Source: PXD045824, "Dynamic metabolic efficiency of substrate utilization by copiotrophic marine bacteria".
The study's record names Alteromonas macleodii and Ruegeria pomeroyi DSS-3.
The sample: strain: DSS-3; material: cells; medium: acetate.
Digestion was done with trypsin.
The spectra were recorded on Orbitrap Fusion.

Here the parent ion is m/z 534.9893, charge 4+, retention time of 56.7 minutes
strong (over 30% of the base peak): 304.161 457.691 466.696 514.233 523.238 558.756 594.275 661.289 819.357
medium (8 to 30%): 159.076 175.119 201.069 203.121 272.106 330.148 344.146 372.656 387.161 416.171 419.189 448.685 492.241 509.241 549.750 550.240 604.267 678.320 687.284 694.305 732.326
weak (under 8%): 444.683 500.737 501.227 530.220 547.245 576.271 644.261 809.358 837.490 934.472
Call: DRDYHGSTLAAMSAGGQDER, 99%
Formula: C85H133N29O34S | Matched intensity: 82% | Backbone bonds with an ion: 16 of 19 | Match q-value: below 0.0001 | Taxon: Ruegeria pomeroyi | Measured neutral mass: 2135.928 Da | Order not shown by the fragments: D1-D3, Y4-H5
Peak annotations:
* 175.12 = y1
* 304.16 = y2
* 419.19 = y3
* 547.25 = y4
* 604.27 = y5
* 661.29 = y6
* 732.33 = y7
* 819.36 = y8
* 387.16 = b3
* 687.28 = b5
* 344.15 = b5^2
* 372.66 = b6^2
* 416.17 = b7^2
* 466.70 = b8^2
* 523.24 = b9^2
* 558.76 = b10^2
* 594.28 = b11^2
* 530.22 = y4-NH3
* 644.26 = y6-NH3
* 457.69 = b8-H2O^2
* 514.23 = b9-H2O^2
* 549.75 = b10-H2O^2
* 550.24 = b10-NH3^2
* 694.31 = b13-H2O^2
* 159.08 = int. SA